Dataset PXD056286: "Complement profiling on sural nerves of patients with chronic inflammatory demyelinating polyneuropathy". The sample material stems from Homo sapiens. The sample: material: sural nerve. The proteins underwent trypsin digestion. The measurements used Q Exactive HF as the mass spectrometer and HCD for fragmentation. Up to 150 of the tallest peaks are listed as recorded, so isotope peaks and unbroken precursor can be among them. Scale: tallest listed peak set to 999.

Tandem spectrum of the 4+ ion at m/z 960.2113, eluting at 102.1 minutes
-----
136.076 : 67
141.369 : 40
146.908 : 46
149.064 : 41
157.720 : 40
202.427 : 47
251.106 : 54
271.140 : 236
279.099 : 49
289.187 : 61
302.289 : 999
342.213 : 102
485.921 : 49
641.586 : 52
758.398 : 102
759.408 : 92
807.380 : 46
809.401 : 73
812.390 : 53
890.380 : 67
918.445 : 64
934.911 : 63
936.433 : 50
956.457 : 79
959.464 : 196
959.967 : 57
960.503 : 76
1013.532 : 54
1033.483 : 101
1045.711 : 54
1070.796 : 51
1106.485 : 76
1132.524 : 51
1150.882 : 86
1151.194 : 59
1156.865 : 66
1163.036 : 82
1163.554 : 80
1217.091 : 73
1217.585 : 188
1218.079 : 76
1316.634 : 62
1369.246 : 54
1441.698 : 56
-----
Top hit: VGNVQELSELSEQVLETLHDAM[+15.9949]HETLC[+57.0215]PGVTDAAK at M+1
Conf.: 0.30
Other contenders: VGNVQELSELSEQ[+0.9840]VLETLHDAM[+15.9949]HETLC[+57.0215]PGVTDAAK [0.20]; VGNVQ[+0.9840]ELSELSEQVLETLHDAM[+15.9949]HETLC[+57.0215]PGVTDAAK [0.05]; something unlisted [0.45]
Observed mass: 3836.816 Da (M+1 peak)
Fragment annotation, taking the likeliest candidate:
- 289.187: y3
- 758.398: y8
- 918.445: y9
- 934.911: y17^2
- 1106.485: y20^2
- 1163.036: y21^2
- 271.140: b3
- 956.457: b9
- 1033.483: y19-NH3^2
- 809.401: b8-H2O
- 759.408: y8 isotope